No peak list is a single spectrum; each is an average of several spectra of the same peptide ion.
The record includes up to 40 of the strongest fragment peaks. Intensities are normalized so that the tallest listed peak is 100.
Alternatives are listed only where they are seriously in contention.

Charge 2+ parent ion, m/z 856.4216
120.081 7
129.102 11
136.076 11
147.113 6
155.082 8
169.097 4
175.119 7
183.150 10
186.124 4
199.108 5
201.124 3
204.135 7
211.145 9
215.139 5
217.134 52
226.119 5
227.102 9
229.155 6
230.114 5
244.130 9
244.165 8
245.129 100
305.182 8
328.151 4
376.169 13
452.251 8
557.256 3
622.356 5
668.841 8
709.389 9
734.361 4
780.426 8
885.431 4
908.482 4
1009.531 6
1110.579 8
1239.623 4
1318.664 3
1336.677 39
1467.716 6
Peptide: PFMPETTQASGIFTGK [firm]
Modified residues: none
Chemical formula: C77H118N18O24S
Share of listed intensity explained: 80%
Protein: Translocation and assembly module subunit TamB (tamB, P39321)
Location: 741-756
Organism: Escherichia coli
Stretches of unproven order: P1-F2, G11-I12
Marked peaks: 120.081 is imm(F); 129.102 is y1-H2O; 147.113 is y1; 186.124 is y2-H2O; 199.108 is internal PE-CO; 204.135 is y2; 217.134 is a2; 227.102 is internal PE; 230.114 is internal TQ; 245.129 is b2; 305.182 is y3; 328.151 is internal PET; 376.169 is b3; 452.251 is y4; 557.256 is internal PETTQ; 622.356 is y6; 668.841 is y13^2; 709.389 is y7; 734.361 is y14^2; 780.426 is y8; 908.482 is y9; 1009.531 is y10; 1110.579 is y11; 1239.623 is y12; 1318.664 is y13-H2O; 1336.677 is y13; 1467.716 is y14

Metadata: Taxonomy: Escherichia coli. Fragmentation mode: HCD.